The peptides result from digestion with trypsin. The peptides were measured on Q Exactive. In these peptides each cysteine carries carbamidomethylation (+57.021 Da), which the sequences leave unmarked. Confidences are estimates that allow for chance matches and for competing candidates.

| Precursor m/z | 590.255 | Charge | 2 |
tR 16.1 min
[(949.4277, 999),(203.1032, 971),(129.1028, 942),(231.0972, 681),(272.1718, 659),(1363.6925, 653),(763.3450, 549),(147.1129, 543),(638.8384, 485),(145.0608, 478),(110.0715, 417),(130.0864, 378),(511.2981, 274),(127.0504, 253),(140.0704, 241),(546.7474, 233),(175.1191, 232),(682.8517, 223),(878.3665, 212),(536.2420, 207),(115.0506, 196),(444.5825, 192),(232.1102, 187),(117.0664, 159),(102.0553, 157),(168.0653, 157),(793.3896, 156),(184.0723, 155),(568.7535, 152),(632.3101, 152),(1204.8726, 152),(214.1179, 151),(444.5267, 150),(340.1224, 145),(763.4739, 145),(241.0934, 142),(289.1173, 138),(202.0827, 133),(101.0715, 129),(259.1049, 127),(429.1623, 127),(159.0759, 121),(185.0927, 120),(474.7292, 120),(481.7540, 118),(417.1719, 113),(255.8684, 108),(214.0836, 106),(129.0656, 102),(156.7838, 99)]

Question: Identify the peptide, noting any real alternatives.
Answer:
- TEADMQNTNR	0.90

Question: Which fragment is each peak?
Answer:
- y1 +R, 175.1191
- y5, 632.3101
- y6 +M, 763.3450
- y7 +D, 878.3665
- y8 +A, 949.4277
- b2 +TE, 231.0972
- a2, 203.1032
- imm. Q, 101.0715
- imm. E, 102.0553

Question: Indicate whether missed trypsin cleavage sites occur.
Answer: Zero.

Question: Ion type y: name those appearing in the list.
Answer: y1, y5, y6, y7 and y8.

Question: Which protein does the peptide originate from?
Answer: Uncharacterized protein (HMPREF9195_00429, A0AA87NTM1, Treponema medium), residues 319 to 328.